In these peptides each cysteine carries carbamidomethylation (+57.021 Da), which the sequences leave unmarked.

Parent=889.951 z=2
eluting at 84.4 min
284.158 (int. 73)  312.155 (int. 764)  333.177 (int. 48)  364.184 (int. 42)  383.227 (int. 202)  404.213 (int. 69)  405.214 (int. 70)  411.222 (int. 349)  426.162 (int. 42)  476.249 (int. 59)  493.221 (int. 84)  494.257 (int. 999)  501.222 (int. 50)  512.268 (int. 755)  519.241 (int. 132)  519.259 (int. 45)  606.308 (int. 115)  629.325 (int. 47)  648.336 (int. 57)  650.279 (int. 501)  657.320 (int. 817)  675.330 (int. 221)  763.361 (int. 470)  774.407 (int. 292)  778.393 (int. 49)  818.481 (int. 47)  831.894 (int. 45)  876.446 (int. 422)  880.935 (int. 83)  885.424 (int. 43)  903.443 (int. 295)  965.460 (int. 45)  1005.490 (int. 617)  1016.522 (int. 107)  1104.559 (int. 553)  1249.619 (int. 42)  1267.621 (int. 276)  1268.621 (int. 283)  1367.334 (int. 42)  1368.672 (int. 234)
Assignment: [Delta:H(2)C(2)]-VGEVTYVELLMDAEGK (confidence 90%)
PTMs: an acetaldehyde adduct on the N-terminus; Backbone bonds with an ion: 11 of 15; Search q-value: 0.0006; From protein: Heterogeneous nuclear ribonucleoprotein M (HNRNPM, P52272); Neutral mass: 1777.887 Da
Fragment assignments:
284.158 a3
312.155 b3
333.177 y3
364.184 int VTY
383.227 a4
404.213 y4
411.222 b4
494.257 b5-H2O
512.268 b5
519.241 y5
650.279 y6
657.320 b6-H2O
675.330 b6
763.361 y7
774.407 b7
876.446 y8
880.935 precursor-H2O++
885.424 b8-H2O
903.443 b8
1005.490 y9
1016.522 b9
1104.559 y10
1249.619 y11-H2O
1267.621 y11
1268.621 y11 M+1
1368.672 y12

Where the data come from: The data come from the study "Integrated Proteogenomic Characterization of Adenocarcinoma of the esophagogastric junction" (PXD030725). Sample source (organism): Homo sapiens. The digesting enzyme was trypsin. The instrument in this experiment was autoflex.